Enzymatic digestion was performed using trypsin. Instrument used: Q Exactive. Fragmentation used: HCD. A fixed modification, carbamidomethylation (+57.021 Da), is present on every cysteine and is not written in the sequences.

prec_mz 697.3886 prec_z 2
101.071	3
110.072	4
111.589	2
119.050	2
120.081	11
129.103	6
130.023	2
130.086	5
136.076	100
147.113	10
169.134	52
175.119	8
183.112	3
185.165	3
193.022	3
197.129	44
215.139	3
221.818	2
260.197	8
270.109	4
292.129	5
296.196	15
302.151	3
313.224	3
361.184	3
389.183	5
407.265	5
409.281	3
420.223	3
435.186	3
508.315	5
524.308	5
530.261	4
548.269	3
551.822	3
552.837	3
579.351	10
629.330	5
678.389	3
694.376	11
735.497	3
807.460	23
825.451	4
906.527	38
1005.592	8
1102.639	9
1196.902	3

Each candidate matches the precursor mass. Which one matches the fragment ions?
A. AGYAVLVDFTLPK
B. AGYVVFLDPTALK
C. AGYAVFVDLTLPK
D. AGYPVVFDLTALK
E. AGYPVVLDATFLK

(E)
Tally of matched b and y ions: 4 for A, 5 for B, 4 for C, 9 for D and 13 for E.

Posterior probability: 99%
Fragment annotation: 147.11 -> y1, 260.20 -> y2, 407.27 -> y3, 508.32 -> y4, 579.35 -> y5, 694.38 -> y6, 807.46 -> y7, 906.53 -> y8, 1005.59 -> y9, 1102.64 -> y10, 551.82 -> y10++, 292.13 -> b3, 389.18 -> b4, 129.10 -> y1-H2O, 130.09 -> y1-NH3, 101.07 -> a2, 361.18 -> a4, 169.13 -> internal-PV-CO, 197.13 -> internal-PV, 296.20 -> internal-PVV, 409.28 -> internal-PVVL, 435.19 -> internal-DATF, 524.31 -> internal-PVVLD, 120.08 -> F immonium, 136.08 -> Y immonium